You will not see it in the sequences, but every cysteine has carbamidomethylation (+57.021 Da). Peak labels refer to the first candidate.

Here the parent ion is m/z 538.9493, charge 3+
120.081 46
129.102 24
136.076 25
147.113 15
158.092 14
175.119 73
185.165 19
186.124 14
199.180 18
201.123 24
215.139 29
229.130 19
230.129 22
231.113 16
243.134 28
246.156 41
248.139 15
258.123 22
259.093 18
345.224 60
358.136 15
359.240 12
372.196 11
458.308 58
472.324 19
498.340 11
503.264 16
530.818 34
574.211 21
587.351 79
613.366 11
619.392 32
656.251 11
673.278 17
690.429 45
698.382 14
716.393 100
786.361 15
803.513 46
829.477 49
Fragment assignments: 158.092 = y1-17 | 175.119 = y1 | 215.139 = int. LE-28 | 229.130 = y2-17 | 243.134 = int. LE | 246.156 = y2 | 259.093 = int. EE | 345.224 = y3 | 358.136 = b3 | 458.308 = y4 | 574.211 = b5 | 587.351 = y5 | 656.251 = b6-17 | 673.278 = b6 | 698.382 = y6-18 | 716.393 = y6 | 786.361 = b7 | 829.477 = y7
Shortlist: {"NDQTDVLLEEIVAR": "confident, 99%"}
Chemical formula: C68H115N19O26
Calculated monoisotopic mass: 1613.8261 Da
Matched intensity: 57%
Cleavages seen: 10 of 13
From protein: Phosphate acetyltransferase (pta, B6EI60)
Protein positions: 80-93
Protein's organism: Aliivibrio salmonicida
Further peaks fit a co-eluting peptide: QFLAFLALR (2+, m/z 539.83): 359.240 = y3 | 472.324 = y4 | 619.392 = y5 | 690.429 = y6 | 803.513 = y7

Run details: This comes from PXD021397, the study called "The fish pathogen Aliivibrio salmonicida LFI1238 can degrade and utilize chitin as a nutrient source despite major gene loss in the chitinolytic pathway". The sample was prepared from Aliivibrio salmonicida LFI1238. Recorded for this sample: strain: LFI1238; medium: minimal medium with 1% beta-chitin as sole carbon source; time: mid-exponential phase. The protease used was trypsin. Spectra were recorded on Q Exactive using HCD fragmentation.